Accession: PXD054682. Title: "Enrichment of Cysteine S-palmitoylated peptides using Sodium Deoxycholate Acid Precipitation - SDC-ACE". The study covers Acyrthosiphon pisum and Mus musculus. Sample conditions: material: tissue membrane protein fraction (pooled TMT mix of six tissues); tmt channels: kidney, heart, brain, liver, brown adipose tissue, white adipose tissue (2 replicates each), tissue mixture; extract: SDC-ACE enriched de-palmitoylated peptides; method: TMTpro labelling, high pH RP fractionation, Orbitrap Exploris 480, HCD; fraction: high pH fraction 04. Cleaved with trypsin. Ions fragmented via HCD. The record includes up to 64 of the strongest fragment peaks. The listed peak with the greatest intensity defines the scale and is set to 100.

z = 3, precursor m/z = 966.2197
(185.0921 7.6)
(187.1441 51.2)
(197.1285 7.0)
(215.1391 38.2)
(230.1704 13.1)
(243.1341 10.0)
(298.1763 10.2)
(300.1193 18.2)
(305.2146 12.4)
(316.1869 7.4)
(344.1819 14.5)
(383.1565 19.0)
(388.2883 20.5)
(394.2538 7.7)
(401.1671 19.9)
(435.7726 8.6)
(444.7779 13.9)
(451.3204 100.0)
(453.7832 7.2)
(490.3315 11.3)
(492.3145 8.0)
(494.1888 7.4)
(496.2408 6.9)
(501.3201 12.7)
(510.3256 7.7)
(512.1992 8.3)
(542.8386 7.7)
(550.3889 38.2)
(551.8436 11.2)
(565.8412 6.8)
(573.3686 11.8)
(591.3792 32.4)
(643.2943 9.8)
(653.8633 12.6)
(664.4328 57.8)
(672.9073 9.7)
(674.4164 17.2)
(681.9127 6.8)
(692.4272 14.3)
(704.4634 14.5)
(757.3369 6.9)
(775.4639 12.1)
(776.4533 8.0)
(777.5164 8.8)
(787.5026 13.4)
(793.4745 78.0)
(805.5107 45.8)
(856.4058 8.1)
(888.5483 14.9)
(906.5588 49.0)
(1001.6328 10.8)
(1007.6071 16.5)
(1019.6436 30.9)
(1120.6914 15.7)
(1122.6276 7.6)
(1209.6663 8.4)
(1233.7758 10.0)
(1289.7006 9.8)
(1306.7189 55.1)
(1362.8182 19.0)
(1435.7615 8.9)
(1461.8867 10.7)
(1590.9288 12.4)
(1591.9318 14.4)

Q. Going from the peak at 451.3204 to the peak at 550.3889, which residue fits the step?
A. The observed gap, 99.0685, agrees with the residue mass of valine (V), 99.0684.

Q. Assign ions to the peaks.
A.
ion	m/z
y1	451.3204
y2	550.3889
y3	664.4328
y4	793.4745
y6	1007.6071
y7	1122.6276
y8	1209.6663
y9	1306.7189
y9++	653.8633
y10	1435.7615
b2	215.1391
b3	316.1869
b5	805.5107
b6	906.5588
b6++	453.7832
b7	1019.6436
b7++	510.3256
b8	1120.6914
b9	1233.7758
b10	1362.8182
b10++	681.9127
b11	1461.8867
b12	1590.9288
y4-H2O	775.4639
y4-NH3	776.4533
y9-NH3	1289.7006
b2-H2O	197.1285
b3-H2O	298.1763
b5-H2O	787.5026
b5-H2O++	394.2538
b6-H2O	888.5483
b6-H2O++	444.7779
b7-H2O	1001.6328
b7-H2O++	501.3201
b8-H2O++	551.8436
b10-H2O++	672.9073
a2	187.1441
a5	777.5164
internal PS	185.0921
internal LE	243.1341
internal PSD	300.1193
internal TLE	344.1819
internal PSDT	401.1671
internal GK[TMTpro]	490.3315
internal TGK[TMTpro]-H2O	573.3686
internal TGK[TMTpro]	591.3792
internal PSDTIE	643.2943
internal TGK[TMTpro]T	692.4272
internal LTGK[TMTpro]	704.4634
tag ion	305.2146
b12 isotope	1591.9318

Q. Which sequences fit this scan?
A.
#1 TLTGK[TMTpro]TITLEVEPSDTIENVK[TMTpro] 0.98

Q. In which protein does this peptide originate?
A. Ubiquitin-ribosomal protein eS31 fusion protein (Rps27a, P62983, Mus musculus), residues 7 to 27; it is shared, with other genes numbering 6.

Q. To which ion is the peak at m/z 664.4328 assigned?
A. m/z 664.4328 = y3; the last 3 residues (NVK), charge 1+.

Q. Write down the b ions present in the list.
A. b2, b3, b5, b6, b7, b8, b9, b10, b11 and b12.

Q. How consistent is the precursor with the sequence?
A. theoretical_mz=966.2173; error=+2.5 ppm.